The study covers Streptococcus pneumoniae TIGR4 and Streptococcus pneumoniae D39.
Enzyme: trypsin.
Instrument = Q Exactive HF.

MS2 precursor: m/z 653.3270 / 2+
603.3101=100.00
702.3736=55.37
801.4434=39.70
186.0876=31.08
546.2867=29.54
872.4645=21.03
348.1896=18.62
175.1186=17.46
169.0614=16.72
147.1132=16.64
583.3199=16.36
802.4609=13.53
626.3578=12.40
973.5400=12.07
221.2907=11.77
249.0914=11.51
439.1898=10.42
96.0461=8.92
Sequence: GQM(+15.99)TAVVGPTGSGK (99%)
Formula: C53H92N16O20S
Monoisotopic mass: 1304.6395 Da
Source protein: ABC transporter, ATP-binding/permease protein (SPD_1900, A0A0H2ZMU4)
Neutral mass: 1304.639 Da
Order not fixed by the main ion series: G1-Q2, T4-A5, P9-T10, G11-G13
Annotated peaks: y7 = 603.3101 | y8 = 702.3736 | y9 = 801.4434 | b2 = 186.0876 | y6 = 546.2867 | y4 = 348.1896 | b2-NH3 = 169.0614 | y1 = 147.1132 | y11 = 973.5400 | M(+15.99)T internal = 249.0914